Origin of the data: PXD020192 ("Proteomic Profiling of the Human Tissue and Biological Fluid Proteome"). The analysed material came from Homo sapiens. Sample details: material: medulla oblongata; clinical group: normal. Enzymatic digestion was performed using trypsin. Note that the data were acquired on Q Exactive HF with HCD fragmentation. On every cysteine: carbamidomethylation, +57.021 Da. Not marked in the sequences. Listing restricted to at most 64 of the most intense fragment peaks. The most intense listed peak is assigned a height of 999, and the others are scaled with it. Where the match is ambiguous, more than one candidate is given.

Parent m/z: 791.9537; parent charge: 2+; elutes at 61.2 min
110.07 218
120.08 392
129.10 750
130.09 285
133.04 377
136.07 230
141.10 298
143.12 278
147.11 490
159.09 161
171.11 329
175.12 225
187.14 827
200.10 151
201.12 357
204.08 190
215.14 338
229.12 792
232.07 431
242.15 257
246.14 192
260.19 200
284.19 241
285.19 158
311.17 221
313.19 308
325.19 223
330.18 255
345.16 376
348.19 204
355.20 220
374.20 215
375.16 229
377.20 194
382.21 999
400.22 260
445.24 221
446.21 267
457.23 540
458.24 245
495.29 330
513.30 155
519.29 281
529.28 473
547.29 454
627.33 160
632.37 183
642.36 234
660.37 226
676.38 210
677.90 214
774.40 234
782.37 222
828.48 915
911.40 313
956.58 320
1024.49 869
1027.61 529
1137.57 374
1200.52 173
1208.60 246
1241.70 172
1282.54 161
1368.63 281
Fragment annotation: y1 +K (147.11), y2 +L (260.19), y8 (828.48), y9 +K (956.58), y10 +A (1027.61), y12 +DV (1241.70), y13^2 +L (677.90), b2 +VE (229.12), b4 +LD (457.23), b6 +VA (627.33), y1-18 (129.10), y1-17 (130.09), a2 (201.12)
ID: VELDVAKPDLTAALK
Reliability: 99%
Other contenders: none
Formula: C71H123N17O23
Bonds covered: 8 of 14
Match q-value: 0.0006
Protein: Glial fibrillary acidic protein (GFAP, P14136)
Residues: 222-236
Order taken from the database: V1-E2, P8-A13